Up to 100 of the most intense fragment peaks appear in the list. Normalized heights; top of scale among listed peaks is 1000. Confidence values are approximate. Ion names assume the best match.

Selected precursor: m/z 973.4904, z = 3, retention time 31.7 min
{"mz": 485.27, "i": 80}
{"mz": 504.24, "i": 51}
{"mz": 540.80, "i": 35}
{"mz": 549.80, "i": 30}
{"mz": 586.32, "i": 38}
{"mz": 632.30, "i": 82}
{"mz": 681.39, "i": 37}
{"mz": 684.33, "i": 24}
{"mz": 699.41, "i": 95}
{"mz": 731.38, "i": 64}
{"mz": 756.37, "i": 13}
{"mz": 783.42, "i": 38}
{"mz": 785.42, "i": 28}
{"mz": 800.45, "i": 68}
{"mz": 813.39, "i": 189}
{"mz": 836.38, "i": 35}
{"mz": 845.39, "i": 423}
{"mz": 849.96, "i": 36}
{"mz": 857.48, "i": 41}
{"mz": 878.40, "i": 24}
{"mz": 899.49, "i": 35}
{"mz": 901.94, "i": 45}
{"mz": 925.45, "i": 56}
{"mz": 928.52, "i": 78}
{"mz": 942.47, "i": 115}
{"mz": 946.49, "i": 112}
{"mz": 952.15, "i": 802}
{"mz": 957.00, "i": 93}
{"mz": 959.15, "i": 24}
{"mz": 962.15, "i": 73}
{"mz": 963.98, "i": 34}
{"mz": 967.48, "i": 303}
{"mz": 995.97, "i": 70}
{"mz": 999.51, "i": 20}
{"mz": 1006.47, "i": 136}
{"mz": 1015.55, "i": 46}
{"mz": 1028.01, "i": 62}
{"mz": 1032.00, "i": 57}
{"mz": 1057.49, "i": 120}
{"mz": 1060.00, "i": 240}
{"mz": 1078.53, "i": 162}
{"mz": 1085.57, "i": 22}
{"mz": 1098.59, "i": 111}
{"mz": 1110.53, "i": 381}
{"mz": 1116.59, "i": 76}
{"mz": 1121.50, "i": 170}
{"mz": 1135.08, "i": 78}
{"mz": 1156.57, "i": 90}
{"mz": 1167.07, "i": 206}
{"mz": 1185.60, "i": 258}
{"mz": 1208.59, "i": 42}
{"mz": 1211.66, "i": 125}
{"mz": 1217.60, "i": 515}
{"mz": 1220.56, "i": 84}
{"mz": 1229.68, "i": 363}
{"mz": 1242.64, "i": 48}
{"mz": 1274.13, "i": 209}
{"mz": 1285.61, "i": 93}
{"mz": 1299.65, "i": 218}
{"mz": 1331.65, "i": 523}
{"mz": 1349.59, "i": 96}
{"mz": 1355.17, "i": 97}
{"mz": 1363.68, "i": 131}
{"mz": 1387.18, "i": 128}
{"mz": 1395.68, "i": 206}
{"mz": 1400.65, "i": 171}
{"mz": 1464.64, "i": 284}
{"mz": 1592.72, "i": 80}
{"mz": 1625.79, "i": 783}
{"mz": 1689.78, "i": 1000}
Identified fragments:
504.24 y(4)
632.30 y(5) +Q
731.38 y(6) +V
878.40 y(7) +M[Oxidation]
1006.47 y(8) +Q
1121.50 y(9) +D
1220.56 y(10) +V
1349.59 y(11) +E
1464.64 y(12) +D
1592.72 y(13) +K
1689.78 y(14) +P
845.39 y(14)^2
901.94 y(15)^2 +L
995.97 y(17)^2 +ST
1060.00 y(19)^2 +GA
1110.53 y(20)^2 +T
1167.07 y(21)^2 +I
1217.60 y(22)^2 +T
1274.13 y(23)^2 +I
1331.65 y(24)^2 +D
1395.68 y(25)^2 +Q
485.27 b(4)
586.32 b(5) +T
699.41 b(6) +I
800.45 b(7) +T
857.48 b(8) +G
928.52 b(9) +A
1015.55 b(10) +S
1116.59 b(11) +T
1229.68 b(12) +L
785.42 b(15)^2 +PKD
849.96 b(16)^2 +E
899.49 b(17)^2 +V
957.00 b(18)^2 +D
942.47 y(8)-64
1057.49 y(9)-64
1156.57 y(10)-64
1285.61 y(11)-64
1625.79 y(14)-64
813.39 y(14)-64^2
836.38 y(14)-18^2
963.98 y(17)-64^2
1028.01 y(19)-64^2
1078.53 y(20)-64^2
1185.60 y(22)-64^2
1208.59 y(22)-18^2
1387.18 y(25)-17^2
681.39 b(6)-18
783.42 b(7)-17
1098.59 b(11)-18
549.80 b(11)-18^2
1211.66 b(12)-18
1135.08 b(21)-18^2
1299.65 b(24)-17^2
1363.68 b(25)-18^2
952.15 prec-64^3
967.48 prec-18^3
Candidates:
1) KQDITITGASTLPKDEVDQM[Oxidation]VQEAER - 0.99
Theoretical neutral mass: 2917.4339 Da | Explained intensity: 93% | Cleavages seen: 22 of 25 | Stretches of unproven order: E23-R26

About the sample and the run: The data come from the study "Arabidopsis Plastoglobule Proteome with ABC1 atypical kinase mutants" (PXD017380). The sample derives from Arabidopsis thaliana. Cleavage enzyme: trypsin. The peptides were measured on Q Exactive.